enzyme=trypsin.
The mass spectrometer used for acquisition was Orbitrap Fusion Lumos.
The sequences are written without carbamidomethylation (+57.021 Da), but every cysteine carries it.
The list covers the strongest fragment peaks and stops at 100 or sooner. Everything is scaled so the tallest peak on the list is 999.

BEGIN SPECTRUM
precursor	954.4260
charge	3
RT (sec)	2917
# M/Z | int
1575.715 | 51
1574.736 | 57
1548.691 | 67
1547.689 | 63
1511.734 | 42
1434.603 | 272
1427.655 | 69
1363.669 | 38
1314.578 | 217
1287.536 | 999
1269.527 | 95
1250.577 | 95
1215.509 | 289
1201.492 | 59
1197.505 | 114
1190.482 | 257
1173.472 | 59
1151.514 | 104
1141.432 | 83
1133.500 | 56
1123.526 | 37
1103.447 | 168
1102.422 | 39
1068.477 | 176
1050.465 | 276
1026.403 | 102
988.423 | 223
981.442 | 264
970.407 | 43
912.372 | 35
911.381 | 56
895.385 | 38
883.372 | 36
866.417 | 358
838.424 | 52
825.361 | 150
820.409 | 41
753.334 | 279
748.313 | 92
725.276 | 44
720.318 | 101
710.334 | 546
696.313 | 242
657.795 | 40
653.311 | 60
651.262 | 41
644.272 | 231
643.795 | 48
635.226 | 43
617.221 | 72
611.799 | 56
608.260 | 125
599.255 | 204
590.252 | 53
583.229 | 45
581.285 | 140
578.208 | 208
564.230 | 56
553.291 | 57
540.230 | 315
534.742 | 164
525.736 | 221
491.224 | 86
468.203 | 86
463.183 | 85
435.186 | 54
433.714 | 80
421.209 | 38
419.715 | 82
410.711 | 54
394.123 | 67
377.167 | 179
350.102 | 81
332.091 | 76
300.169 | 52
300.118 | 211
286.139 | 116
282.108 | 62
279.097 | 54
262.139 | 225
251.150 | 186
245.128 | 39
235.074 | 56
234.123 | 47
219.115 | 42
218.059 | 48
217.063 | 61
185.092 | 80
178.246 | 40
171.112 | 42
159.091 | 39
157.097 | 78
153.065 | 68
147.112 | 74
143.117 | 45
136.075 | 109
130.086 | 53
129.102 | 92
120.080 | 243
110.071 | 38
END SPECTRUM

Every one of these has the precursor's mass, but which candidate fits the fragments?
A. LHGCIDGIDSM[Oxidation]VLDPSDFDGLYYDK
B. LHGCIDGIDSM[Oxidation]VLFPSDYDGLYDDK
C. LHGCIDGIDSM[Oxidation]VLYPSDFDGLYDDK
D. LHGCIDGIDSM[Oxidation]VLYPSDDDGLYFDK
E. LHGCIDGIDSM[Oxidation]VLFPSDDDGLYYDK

B, sequence LHGCIDGIDSM[Oxidation]VLFPSDYDGLYDDK. Matched fragment ions of the b and y series: 21 for A, 31 for B, 25 for C, 21 for D and 27 for E.

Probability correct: 99%
Identified fragments: imm(H) at 110.071; imm(F) at 120.080; y1-H2O at 129.102; y1-NH3 at 130.086; imm(Y) at 136.075; int(GI-CO) at 143.117; y1 at 147.112; int(PS-CO) at 157.097; int(GI) at 171.112; int(PS) at 185.092; int(SM[Oxidation]-H2O) at 217.063; int(GC) at 218.059; int(SM[Oxidation]) at 235.074; int(FP) at 245.128; b2 at 251.150; y2 at 262.139; int(DY) at 279.097; int(PSD-H2O) at 282.108; int(IDG) at 286.139; int(PSD) at 300.118; int(DSM[Oxidation]-H2O) at 332.091; int(DSM[Oxidation]) at 350.102; y3 at 377.167; int(DYD) at 394.123; b8(2+) at 433.714; int(IDSM[Oxidation]) at 463.183; b4 at 468.203; b9(2+) at 491.224; b10-H2O(2+) at 525.736; b10(2+) at 534.742; y4 at 540.230; a5 at 553.291; int(PSDYD) at 578.208; b5 at 581.285; b11-H2O(2+) at 599.255; b11(2+) at 608.260; int(PSDYDG) at 635.226; y11(2+) at 644.272; y5 at 653.311; b12(2+) at 657.795; b6 at 696.313; y6 at 710.334; b7 at 753.334; y7 at 825.361; a8 at 838.424; b8 at 866.417; y8-H2O at 970.407; b9 at 981.442; y8 at 988.423; b10-H2O at 1050.465; b10 at 1068.477; y9 at 1103.447; b11-CH4SO at 1151.514; y10 at 1190.482; b11-H2O at 1197.505; b11 at 1215.509; b12-CH4SO at 1250.577; y11-H2O at 1269.527; y11 at 1287.536; b12 at 1314.578; b13-CH4SO at 1363.669; b13 at 1427.655; y12 at 1434.603; y13 at 1547.689; y13 M+1 at 1548.691; b14 at 1574.736